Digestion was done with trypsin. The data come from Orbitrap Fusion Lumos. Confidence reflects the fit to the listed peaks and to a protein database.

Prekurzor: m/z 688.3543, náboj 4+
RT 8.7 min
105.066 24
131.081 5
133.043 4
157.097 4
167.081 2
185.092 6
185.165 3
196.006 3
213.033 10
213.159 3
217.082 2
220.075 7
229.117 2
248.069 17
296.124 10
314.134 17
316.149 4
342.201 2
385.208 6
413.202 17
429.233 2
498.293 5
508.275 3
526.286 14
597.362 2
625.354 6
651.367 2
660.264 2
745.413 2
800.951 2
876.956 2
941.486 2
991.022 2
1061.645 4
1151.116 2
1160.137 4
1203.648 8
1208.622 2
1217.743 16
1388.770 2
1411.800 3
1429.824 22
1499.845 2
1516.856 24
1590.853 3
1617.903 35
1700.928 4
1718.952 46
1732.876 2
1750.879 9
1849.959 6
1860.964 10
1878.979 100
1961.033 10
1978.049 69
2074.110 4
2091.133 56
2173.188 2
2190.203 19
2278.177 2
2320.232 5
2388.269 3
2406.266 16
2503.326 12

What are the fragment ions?
1061.645 = y10; 1217.743 = y11; 1429.824 = y13; 1516.856 = y14; 1617.903 = y15; 1718.952 = y16; 1878.979 = y17; 1978.049 = y18; 2091.133 = y19; 2190.203 = y20; 2406.266 = y22; 1203.648 = y22++; 2503.326 = y23; 248.069 = b2; 660.264 = b6; 1700.928 = y16-H2O; 1860.964 = y17-H2O; 1961.033 = y18-NH3; 2074.110 = y19-NH3; 2173.188 = y20-NH3; 1151.116 = y21-H2O++; 2388.269 = y22-H2O; 220.075 = a2; 157.097 = internal-PS-CO; 167.081 = internal-PS-H2O; 185.092 = internal-PS; 185.165 = internal-VL-CO; 213.159 = internal-VL; 217.082 = internal-SE; 229.117 = internal-EV; 296.124 = internal-PSE-H2O; 314.134 = internal-PSE; 316.149 = internal-SEV; 342.201 = internal-EVL; 413.202 = internal-PSEV; 429.233 = internal-SEVL; 526.286 = internal-PSEVL; 625.354 = internal-PSEVLV; 133.043 = imm(C(cam))

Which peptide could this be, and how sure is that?
SC(cam)PSEVLVC(cam)TTSPDRPGPPTRPLVK, probability 0.99